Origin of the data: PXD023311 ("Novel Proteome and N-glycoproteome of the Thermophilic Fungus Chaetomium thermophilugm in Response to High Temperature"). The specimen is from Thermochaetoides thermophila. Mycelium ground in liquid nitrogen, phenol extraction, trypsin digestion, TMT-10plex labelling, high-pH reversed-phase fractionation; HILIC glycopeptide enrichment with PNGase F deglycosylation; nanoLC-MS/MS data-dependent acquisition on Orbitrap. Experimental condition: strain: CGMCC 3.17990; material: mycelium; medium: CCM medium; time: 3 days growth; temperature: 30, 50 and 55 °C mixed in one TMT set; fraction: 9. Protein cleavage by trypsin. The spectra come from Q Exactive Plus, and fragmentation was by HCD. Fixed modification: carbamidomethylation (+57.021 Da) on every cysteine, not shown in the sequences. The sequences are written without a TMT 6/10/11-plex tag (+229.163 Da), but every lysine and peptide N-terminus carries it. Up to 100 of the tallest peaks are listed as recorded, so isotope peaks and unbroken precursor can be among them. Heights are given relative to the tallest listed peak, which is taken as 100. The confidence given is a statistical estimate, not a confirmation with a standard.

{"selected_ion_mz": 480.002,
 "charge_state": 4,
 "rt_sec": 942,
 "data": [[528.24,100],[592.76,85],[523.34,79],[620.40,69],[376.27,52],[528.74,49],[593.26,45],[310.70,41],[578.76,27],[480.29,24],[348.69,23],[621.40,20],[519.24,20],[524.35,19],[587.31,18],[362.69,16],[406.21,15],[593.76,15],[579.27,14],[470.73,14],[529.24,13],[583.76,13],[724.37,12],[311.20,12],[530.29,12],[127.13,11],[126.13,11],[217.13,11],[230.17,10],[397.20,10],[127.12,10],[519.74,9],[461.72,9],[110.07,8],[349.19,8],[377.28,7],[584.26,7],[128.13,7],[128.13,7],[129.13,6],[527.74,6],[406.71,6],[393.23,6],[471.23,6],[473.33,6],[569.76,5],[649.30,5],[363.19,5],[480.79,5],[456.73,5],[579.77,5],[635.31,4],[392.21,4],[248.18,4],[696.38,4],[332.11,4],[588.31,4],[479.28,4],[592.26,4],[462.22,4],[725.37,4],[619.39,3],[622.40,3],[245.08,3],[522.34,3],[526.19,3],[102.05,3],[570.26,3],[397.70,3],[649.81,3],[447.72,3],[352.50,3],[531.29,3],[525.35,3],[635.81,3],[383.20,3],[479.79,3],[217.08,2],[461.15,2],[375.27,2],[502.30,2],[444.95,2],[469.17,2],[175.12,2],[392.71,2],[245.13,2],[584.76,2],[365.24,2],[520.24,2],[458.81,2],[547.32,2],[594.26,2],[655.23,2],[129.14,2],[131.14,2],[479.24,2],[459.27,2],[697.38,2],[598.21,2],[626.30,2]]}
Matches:
  YHGHSEDEIPFK [0.99]
Backbone bonds with an ion: 11 of 11
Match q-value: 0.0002
Protein: Amino acid permease/ SLC12A domain-containing protein (CTHT_0001790, G0RZ58)
Protein's organism: Chaetomium thermophilum
Residues the ladder does not order: none
Ions assigned: y1 = 376.27, y2 = 523.34, y3 = 620.40, y3++ = 310.70, b1 = 393.23, b2 = 530.29, b3 = 587.31, b4 = 724.37, b4++ = 362.69, b5++ = 406.21, b6++ = 470.73, b7++ = 528.24, b7+++ = 352.50, b8++ = 592.76, b9++ = 649.30, b5-H2O++ = 397.20, b6-H2O++ = 461.72, b7-H2O++ = 519.24, b8-H2O++ = 583.76, a1 = 365.24, a2 = 502.30, a4 = 696.38, int SE = 217.08, int PF-CO = 217.13, int ED = 245.08, int PF = 245.13, int SED = 332.11, int SEDE = 461.15, int HSED = 469.17, E immonium = 102.05, H immonium = 110.07, whole tag = 230.17, reporter ion = 126.13, reporter ion = 127.12, reporter ion = 127.13, reporter ion = 128.13, reporter ion = 128.13, reporter ion = 129.13, reporter ion = 129.14, reporter ion = 131.14, y3++ isotope = 311.20, b4++ isotope = 363.19, y1 isotope = 377.28, b5-H2O++ isotope = 397.70, b5++ isotope = 406.71, b6-H2O++ isotope = 462.22, b6++ isotope = 471.23, b7-H2O++ isotope = 519.74, b7-H2O++ 2nd isotope = 520.24, y2 isotope = 524.35, y2 2nd isotope = 525.35, b7++ isotope = 528.74, b7++ 2nd isotope = 529.24, b2 isotope = 531.29, b8-H2O++ isotope = 584.26, b8-H2O++ 2nd isotope = 584.76, b3 isotope = 588.31, b8++ isotope = 593.26, b8++ 2nd isotope = 593.76, b8++ 3rd isotope = 594.26, y3 isotope = 621.40, y3 2nd isotope = 622.40, b9++ isotope = 649.81, a4 isotope = 697.38, b4 isotope = 725.37